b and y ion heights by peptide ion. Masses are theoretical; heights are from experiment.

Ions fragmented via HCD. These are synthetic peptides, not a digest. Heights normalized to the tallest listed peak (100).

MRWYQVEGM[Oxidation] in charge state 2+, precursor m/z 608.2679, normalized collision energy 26
m/z: 166.053; rel_int: 45; annotation: y1
m/z: 223.075; rel_int: 85; annotation: y2
m/z: 288.149; rel_int: 7; annotation: b2
m/z: 352.117; rel_int: 20; annotation: y3
m/z: 383.179; rel_int: 4; annotation: b5++
m/z: 432.713; rel_int: 3; annotation: b6++
m/z: 451.186; rel_int: 17; annotation: y4
m/z: 474.228; rel_int: 4; annotation: b3
m/z: 497.234; rel_int: 2; annotation: b7++
m/z: 525.745; rel_int: 2; annotation: b8++
m/z: 579.244; rel_int: 6; annotation: y5
m/z: 637.292; rel_int: 21; annotation: b4
m/z: 742.308; rel_int: 2; annotation: y6
m/z: 765.350; rel_int: 44; annotation: b5
m/z: 864.419; rel_int: 72; annotation: b6
m/z: 928.387; rel_int: 4; annotation: y7
m/z: 993.461; rel_int: 100; annotation: b7
m/z: 1050.483; rel_int: 34; annotation: b8
m/z: 1084.488; rel_int: 1; annotation: y8

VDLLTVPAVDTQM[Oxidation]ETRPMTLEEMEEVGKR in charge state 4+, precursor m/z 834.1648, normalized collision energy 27
m/z: 175.119; rel_int: 13; annotation: y1
m/z: 215.103; rel_int: 13; annotation: b2
m/z: 328.187; rel_int: 31; annotation: b3
m/z: 459.304; rel_int: 4; annotation: y4
m/z: 542.318; rel_int: 4; annotation: b5
m/z: 588.346; rel_int: 4; annotation: y5
m/z: 610.303; rel_int: 4; annotation: y10++
m/z: 641.387; rel_int: 3; annotation: b6
m/z: 717.389; rel_int: 6; annotation: y6
m/z: 848.429; rel_int: 6; annotation: y7
m/z: 898.424; rel_int: 100; annotation: y23+++
m/z: 903.448; rel_int: 5; annotation: y15++
m/z: 931.447; rel_int: 11; annotation: y24+++
m/z: 967.969; rel_int: 5; annotation: y16++
m/z: 977.472; rel_int: 6; annotation: y8
m/z: 1041.487; rel_int: 11; annotation: y17++
m/z: 1105.516; rel_int: 7; annotation: y18++
m/z: 1106.515; rel_int: 7; annotation: y9
m/z: 1114.569; rel_int: 5; annotation: b20++
m/z: 1156.040; rel_int: 11; annotation: y19++
m/z: 1213.553; rel_int: 22; annotation: y20++
m/z: 1263.088; rel_int: 15; annotation: y21++
m/z: 1298.606; rel_int: 12; annotation: y22++
m/z: 1347.133; rel_int: 13; annotation: y23++

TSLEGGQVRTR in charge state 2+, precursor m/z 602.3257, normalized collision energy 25
m/z: 175.119; rel_int: 20; annotation: y1
m/z: 189.087; rel_int: 8; annotation: b2
m/z: 276.167; rel_int: 9; annotation: y2
m/z: 302.171; rel_int: 6; annotation: b3
m/z: 358.712; rel_int: 2; annotation: y6++
m/z: 387.222; rel_int: 100; annotation: y7++
m/z: 431.214; rel_int: 8; annotation: b4
m/z: 432.268; rel_int: 3; annotation: y3
m/z: 451.744; rel_int: 5; annotation: y8++
m/z: 508.286; rel_int: 18; annotation: y9++
m/z: 531.336; rel_int: 4; annotation: y4
m/z: 551.802; rel_int: 10; annotation: y10++
m/z: 773.438; rel_int: 9; annotation: y7
m/z: 902.480; rel_int: 5; annotation: y8
m/z: 928.485; rel_int: 7; annotation: b9
m/z: 1029.532; rel_int: 9; annotation: b10

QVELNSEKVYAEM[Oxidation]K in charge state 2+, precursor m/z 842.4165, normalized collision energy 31
m/z: 147.113; rel_int: 37; annotation: y1
m/z: 228.134; rel_int: 84; annotation: b2
m/z: 294.148; rel_int: 100; annotation: y2
m/z: 357.177; rel_int: 97; annotation: b3
m/z: 423.191; rel_int: 30; annotation: y3
m/z: 494.228; rel_int: 48; annotation: y4
m/z: 657.291; rel_int: 75; annotation: y5
m/z: 664.332; rel_int: 29; annotation: y11++
m/z: 728.853; rel_int: 43; annotation: y12++
m/z: 756.360; rel_int: 34; annotation: y6
m/z: 778.387; rel_int: 43; annotation: y13++
m/z: 884.455; rel_int: 45; annotation: y7
m/z: 1013.497; rel_int: 11; annotation: y8
m/z: 1027.542; rel_int: 11; annotation: b9
m/z: 1100.529; rel_int: 60; annotation: y9
m/z: 1214.572; rel_int: 82; annotation: y10
m/z: 1327.656; rel_int: 29; annotation: y11
m/z: 1456.699; rel_int: 36; annotation: y12

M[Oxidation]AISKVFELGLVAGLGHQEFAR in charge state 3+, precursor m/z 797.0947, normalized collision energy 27
m/z: 175.119; rel_int: 61; annotation: y1
m/z: 219.080; rel_int: 28; annotation: b2
m/z: 332.164; rel_int: 66; annotation: b3
m/z: 394.196; rel_int: 26; annotation: y6++
m/z: 507.759; rel_int: 33; annotation: y9++
m/z: 543.278; rel_int: 33; annotation: y10++
m/z: 546.792; rel_int: 50; annotation: b10++
m/z: 592.812; rel_int: 27; annotation: y11++
m/z: 603.334; rel_int: 44; annotation: b11++
m/z: 646.359; rel_int: 26; annotation: b6
m/z: 650.326; rel_int: 36; annotation: y5
m/z: 652.868; rel_int: 23; annotation: b12++
m/z: 677.865; rel_int: 30; annotation: y13++
m/z: 787.385; rel_int: 27; annotation: y6
m/z: 793.428; rel_int: 23; annotation: b7
m/z: 844.406; rel_int: 100; annotation: y7
m/z: 872.462; rel_int: 36; annotation: y16++
m/z: 921.997; rel_int: 67; annotation: y17++
m/z: 957.490; rel_int: 26; annotation: y8
m/z: 1014.512; rel_int: 89; annotation: y9
m/z: 1029.560; rel_int: 73; annotation: y19++
m/z: 1085.549; rel_int: 99; annotation: y10
m/z: 1086.102; rel_int: 28; annotation: y20++
m/z: 1092.576; rel_int: 34; annotation: b10
m/z: 1205.660; rel_int: 26; annotation: b11

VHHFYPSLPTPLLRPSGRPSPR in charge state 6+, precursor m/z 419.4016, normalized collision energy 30
m/z: 175.119; rel_int: 6; annotation: y1
m/z: 237.135; rel_int: 13; annotation: b2
m/z: 272.172; rel_int: 1; annotation: y2
m/z: 342.666; rel_int: 2; annotation: b5++
m/z: 374.194; rel_int: 11; annotation: b3
m/z: 374.888; rel_int: 5; annotation: y10+++
m/z: 391.193; rel_int: 2; annotation: b6++
m/z: 412.583; rel_int: 11; annotation: y11+++
m/z: 427.236; rel_int: 8; annotation: y8++
m/z: 434.709; rel_int: 5; annotation: b7++
m/z: 444.933; rel_int: 100; annotation: y12+++
m/z: 456.257; rel_int: 10; annotation: y4
m/z: 478.616; rel_int: 6; annotation: y13+++
m/z: 491.251; rel_int: 6; annotation: b8++
m/z: 510.967; rel_int: 7; annotation: y14+++
m/z: 521.262; rel_int: 7; annotation: b4
m/z: 666.897; rel_int: 2; annotation: y12++
m/z: 684.325; rel_int: 13; annotation: b5
m/z: 713.401; rel_int: 2; annotation: y19+++
m/z: 868.410; rel_int: 3; annotation: b7
m/z: 981.494; rel_int: 2; annotation: b8

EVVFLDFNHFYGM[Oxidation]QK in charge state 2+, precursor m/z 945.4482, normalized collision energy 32
m/z: 147.113; rel_int: 8; annotation: y1
m/z: 229.118; rel_int: 100; annotation: b2
m/z: 275.171; rel_int: 9; annotation: y2
m/z: 328.187; rel_int: 58; annotation: b3
m/z: 422.207; rel_int: 4; annotation: y3
m/z: 463.713; rel_int: 2; annotation: y7++
m/z: 475.255; rel_int: 23; annotation: b4
m/z: 479.228; rel_int: 19; annotation: y4
m/z: 520.735; rel_int: 1; annotation: y8++
m/z: 588.339; rel_int: 2; annotation: b5
m/z: 594.269; rel_int: 4; annotation: y9++
m/z: 642.292; rel_int: 17; annotation: y5
m/z: 651.782; rel_int: 6; annotation: y10++
m/z: 703.366; rel_int: 4; annotation: b6
m/z: 708.324; rel_int: 9; annotation: y11++
m/z: 781.858; rel_int: 15; annotation: y12++
m/z: 789.360; rel_int: 16; annotation: y6
m/z: 831.393; rel_int: 10; annotation: y13++
m/z: 850.435; rel_int: 1; annotation: b7
m/z: 880.927; rel_int: 1; annotation: y14++
m/z: 926.419; rel_int: 12; annotation: y7
m/z: 1040.462; rel_int: 8; annotation: y8
m/z: 1101.536; rel_int: 4; annotation: b9
m/z: 1187.530; rel_int: 8; annotation: y9
m/z: 1248.605; rel_int: 4; annotation: b10
m/z: 1302.557; rel_int: 17; annotation: y10
m/z: 1411.668; rel_int: 3; annotation: b11
m/z: 1415.641; rel_int: 10; annotation: y11
m/z: 1468.690; rel_int: 2; annotation: b12
m/z: 1562.710; rel_int: 8; annotation: y12
m/z: 1615.725; rel_int: 1; annotation: b13
m/z: 1661.778; rel_int: 2; annotation: y13

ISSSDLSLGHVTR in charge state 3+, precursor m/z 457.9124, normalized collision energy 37
m/z: 175.119; rel_int: 17; annotation: y1
m/z: 201.123; rel_int: 30; annotation: b2
m/z: 256.651; rel_int: 8; annotation: y4++
m/z: 276.167; rel_int: 16; annotation: y2
m/z: 285.161; rel_int: 9; annotation: y5++
m/z: 288.155; rel_int: 2; annotation: b3
m/z: 341.703; rel_int: 6; annotation: y6++
m/z: 375.187; rel_int: 2; annotation: b4
m/z: 375.235; rel_int: 16; annotation: y3
m/z: 385.219; rel_int: 11; annotation: y7++
m/z: 441.761; rel_int: 6; annotation: y8++
m/z: 490.214; rel_int: 2; annotation: b5
m/z: 499.275; rel_int: 3; annotation: y9++
m/z: 512.294; rel_int: 20; annotation: y4
m/z: 542.791; rel_int: 3; annotation: y10++
m/z: 569.315; rel_int: 80; annotation: y5
m/z: 586.307; rel_int: 2; annotation: y11++
m/z: 682.399; rel_int: 44; annotation: y6
m/z: 769.432; rel_int: 100; annotation: y7
m/z: 882.516; rel_int: 25; annotation: y8
m/z: 997.543; rel_int: 15; annotation: y9
m/z: 1084.575; rel_int: 8; annotation: y10